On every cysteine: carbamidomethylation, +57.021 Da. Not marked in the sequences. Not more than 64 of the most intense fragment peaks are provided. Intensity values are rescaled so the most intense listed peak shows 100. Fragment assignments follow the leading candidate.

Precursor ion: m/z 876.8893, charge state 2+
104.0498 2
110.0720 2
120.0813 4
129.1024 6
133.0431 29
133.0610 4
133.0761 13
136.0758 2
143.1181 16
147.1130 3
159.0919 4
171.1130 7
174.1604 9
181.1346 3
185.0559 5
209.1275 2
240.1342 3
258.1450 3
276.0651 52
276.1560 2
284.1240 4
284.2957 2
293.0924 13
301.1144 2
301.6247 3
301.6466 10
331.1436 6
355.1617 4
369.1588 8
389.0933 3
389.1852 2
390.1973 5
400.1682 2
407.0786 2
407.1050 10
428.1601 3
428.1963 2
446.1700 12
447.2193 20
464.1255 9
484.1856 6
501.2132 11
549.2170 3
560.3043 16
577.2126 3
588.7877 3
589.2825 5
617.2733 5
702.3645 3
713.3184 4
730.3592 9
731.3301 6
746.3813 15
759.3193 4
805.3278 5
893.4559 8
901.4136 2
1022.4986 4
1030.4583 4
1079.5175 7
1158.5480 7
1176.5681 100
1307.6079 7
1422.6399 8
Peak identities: 147.1130 -> y1; 276.1560 -> y2; 390.1973 -> y3; 447.2193 -> y4; 560.3043 -> y5; 746.3813 -> y6; 893.4559 -> y7; 1022.4986 -> y8; 1079.5175 -> y9; 1176.5681 -> y10; 588.7877 -> y10²⁺; 1307.6079 -> y11; 1422.6399 -> y12; 171.1130 -> b2; 331.1436 -> b3; 446.1700 -> b4; 577.2126 -> b5; 129.1024 -> y1-H2O; 258.1450 -> y2-H2O; 1158.5480 -> y10-H2O; 428.1601 -> b4-H2O; 143.1181 -> a2; 549.2170 -> a5; 276.0651 -> int(CD); 284.1240 -> int(PGE); 301.1144 -> int(GNE); 407.1050 -> int(CDM); 617.2733 -> int(PGEFW); 730.3592 -> int(PGEFWL); 120.0813 -> Imm-F; 133.0431 -> Imm-C(cam); 159.0919 -> Imm-W
Peptide call: GICDMPGEFWLGNEK (confidence 0.99)
Modifications: only the fixed ones
Elemental formula: C77H113N19O24S2
Calculated mass: 1751.7647 Da
Precursor error: -0.4 ppm
Matched intensity: 71%
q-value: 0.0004

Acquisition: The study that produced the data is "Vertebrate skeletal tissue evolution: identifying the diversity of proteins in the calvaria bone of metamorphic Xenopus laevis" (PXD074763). Sample: Xenopus laevis. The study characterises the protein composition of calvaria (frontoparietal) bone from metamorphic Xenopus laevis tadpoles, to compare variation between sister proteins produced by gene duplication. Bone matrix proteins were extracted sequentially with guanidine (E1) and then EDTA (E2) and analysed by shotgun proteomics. Recorded for this sample: material: calvaria bone (frontoparietal); time: stage NF60 (metamorphic tadpole). Enzymatic digestion was performed using trypsin. What were the spectra measured on? Q Exactive HF-X. Processing: isotope clusters collapsed and converted to charge 1; other peaks left as measured.